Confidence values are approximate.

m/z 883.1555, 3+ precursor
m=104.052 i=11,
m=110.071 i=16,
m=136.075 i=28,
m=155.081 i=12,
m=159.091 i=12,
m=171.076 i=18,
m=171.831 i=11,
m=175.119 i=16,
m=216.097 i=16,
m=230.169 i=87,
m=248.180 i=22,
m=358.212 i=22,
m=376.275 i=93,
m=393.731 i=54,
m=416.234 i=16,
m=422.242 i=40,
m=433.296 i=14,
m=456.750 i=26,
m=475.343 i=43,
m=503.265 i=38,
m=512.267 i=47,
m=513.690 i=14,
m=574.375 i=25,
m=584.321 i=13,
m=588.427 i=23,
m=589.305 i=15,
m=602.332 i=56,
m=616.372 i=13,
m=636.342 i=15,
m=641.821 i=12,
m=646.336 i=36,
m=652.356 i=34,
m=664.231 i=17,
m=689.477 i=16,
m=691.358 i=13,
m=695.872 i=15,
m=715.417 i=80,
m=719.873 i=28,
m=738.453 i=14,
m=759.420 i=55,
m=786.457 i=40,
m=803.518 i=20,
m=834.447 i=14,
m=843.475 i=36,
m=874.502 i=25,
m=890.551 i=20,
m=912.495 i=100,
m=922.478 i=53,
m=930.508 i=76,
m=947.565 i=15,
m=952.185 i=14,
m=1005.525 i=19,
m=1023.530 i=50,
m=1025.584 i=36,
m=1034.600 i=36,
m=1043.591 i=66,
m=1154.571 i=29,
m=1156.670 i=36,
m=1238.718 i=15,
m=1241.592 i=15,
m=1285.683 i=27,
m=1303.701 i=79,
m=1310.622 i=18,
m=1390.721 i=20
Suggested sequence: (+229.16)-ADSVLAGSLITSPGDSGSNTLVK(+229.16)
Est. probability: 99%
Calculated mass: 2646.4482 Da; Error: -1.3 ppm; Intensity explained: 58%; Backbone bonds with an ion: 19 of 22; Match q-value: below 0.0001; Order not shown by the fragments: A1-D2, P13-D15
Peak annotations:
155.081,internal PG
216.097,internal NT
230.169,cleaved tag
376.275,y1
416.234,b2
475.343,y2
503.265,b3
584.321,b4-H2O
588.427,y3
602.332,b4
652.356,y11++
689.477,y4
695.872,y12++
715.417,b5
786.457,b6
803.518,y5
843.475,b7
890.551,y6
912.495,b8-H2O
930.508,b8
947.565,y7
1025.584,b9-H2O
1034.600,y8
1043.591,b9
1156.670,b10
1285.683,y11-H2O
1303.701,y11
1390.721,y12

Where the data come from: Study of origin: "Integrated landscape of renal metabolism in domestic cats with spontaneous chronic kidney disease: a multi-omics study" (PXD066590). Sample species: Felis catus. Experimental condition: material: kidney cortex. The digesting enzyme was trypsin. Instrument of acquisition: Orbitrap Fusion Lumos.